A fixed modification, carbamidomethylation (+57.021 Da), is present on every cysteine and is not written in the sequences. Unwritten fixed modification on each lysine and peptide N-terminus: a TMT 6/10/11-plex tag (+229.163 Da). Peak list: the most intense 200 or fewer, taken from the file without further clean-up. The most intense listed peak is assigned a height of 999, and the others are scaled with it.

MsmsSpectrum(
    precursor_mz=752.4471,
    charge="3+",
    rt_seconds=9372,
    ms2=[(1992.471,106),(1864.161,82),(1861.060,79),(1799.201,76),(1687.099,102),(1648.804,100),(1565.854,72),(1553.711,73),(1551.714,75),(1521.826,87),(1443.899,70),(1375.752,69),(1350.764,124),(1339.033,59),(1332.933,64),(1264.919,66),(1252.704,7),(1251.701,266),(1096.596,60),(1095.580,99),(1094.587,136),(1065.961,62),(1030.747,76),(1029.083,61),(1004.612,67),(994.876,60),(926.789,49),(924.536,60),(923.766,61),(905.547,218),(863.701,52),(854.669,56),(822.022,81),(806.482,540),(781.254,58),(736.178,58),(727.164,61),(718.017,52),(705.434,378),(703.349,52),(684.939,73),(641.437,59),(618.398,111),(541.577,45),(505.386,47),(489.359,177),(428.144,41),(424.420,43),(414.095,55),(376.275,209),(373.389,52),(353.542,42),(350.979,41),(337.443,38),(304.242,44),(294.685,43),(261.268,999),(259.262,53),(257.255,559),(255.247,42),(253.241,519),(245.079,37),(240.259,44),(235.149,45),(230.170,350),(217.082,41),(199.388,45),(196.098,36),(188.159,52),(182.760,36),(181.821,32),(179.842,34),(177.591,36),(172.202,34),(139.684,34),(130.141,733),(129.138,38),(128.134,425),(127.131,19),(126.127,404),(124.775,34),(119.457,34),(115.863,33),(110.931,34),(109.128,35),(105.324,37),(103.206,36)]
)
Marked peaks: 130.14 [tag reporter] | 806.48 [y5] | 128.13 [tag reporter] | 126.13 [tag reporter] | 705.43 [y4] | 230.17 [cleaved tag] | 1251.70 [b7] | 905.55 [y6] | 376.28 [y1] | 489.36 [y2] | 1350.76 [b8] | 618.40 [y3] | 1521.83 [y12] | 1861.06 [y13-18] | 1004.61 [y7] | 129.14 [tag reporter] | 127.13 [tag reporter] | 1252.70 [b7+i]
ID: FKGPFTDVVTSELK
Probability correct: 99%
Next best: n/a
PTMs: only the fixed ones
Chemical formula: C97[13C]12H174N19[15N]3O28
Precursor error: +0.6 ppm
Order not fixed by the main ion series: F1-K2, G3-D7

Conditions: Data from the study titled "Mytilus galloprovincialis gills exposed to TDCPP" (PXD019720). Organism: Mytilus galloprovincialis. Sample details: run type: fraction series; material: gills; mixed conditions: control, solvent control (acetone) and TDCPP 10 µg/L at 7 and 28 days; extract: high pH reversed-phase peptide fraction; fraction: fraction 7. Proteins were digested with trypsin. These spectra were measured on LTQ Orbitrap Elite.